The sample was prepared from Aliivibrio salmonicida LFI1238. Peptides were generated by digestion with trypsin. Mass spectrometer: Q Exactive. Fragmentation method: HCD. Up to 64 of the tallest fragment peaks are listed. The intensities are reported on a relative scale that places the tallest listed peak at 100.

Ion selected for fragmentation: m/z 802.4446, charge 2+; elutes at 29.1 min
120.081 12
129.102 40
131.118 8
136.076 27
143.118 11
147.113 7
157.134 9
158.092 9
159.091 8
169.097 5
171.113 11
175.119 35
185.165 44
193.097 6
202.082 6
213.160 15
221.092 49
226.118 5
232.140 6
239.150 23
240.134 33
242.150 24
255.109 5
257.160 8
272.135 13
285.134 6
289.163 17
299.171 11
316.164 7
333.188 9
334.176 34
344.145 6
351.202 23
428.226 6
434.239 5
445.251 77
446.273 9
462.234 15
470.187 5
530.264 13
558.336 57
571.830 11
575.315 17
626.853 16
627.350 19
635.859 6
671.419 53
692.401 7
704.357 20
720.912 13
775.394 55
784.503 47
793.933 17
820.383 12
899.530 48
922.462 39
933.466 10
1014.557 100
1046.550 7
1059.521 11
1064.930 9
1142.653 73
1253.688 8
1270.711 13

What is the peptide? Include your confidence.
YGLQKDDIIIGVNR [very high]

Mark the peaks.
* 1014.557 = y9
* 445.251 = y4
* 1142.653 = y10
* 558.336 = y5
* 671.419 = y6
* 221.092 = b2
* 899.530 = y8
* 784.503 = y7
* 175.119 = y1
* 334.176 = b3
* 136.076 = Imm-Y
* 242.150 = int LQ
* 627.350 = y11-NH3++
* 793.933 = precursor-NH3++
* 289.163 = y2
* 626.853 = y11-H2O++
* 462.234 = b4
* 272.135 = y2-NH3
* 720.912 = y13++
* 1270.711 = y11
* 820.383 = b7
* 143.118 = int GL-CO
* 171.113 = int GL
* 299.171 = int GLQ
* 571.830 = y10++
* 933.466 = b8
* 158.092 = y1-NH3
* 1253.688 = y11-NH3
* 257.160 = int QK
* 1046.550 = b9
* 692.401 = y12++
* 316.164 = b3-H2O
* 344.145 = int DDI
* 635.859 = y11++
* 193.097 = a2
* 428.226 = y4-NH3
* 434.239 = a4

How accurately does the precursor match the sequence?
Computed m/z 802.4438, giving +1.1 ppm error.

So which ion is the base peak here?
You are looking at y9 at m/z 1014.557, which corresponds to the last 9 residues (DDIIIGVNR), charge 1+.

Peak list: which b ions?
b2, b3, b4, b7, b8 and b9.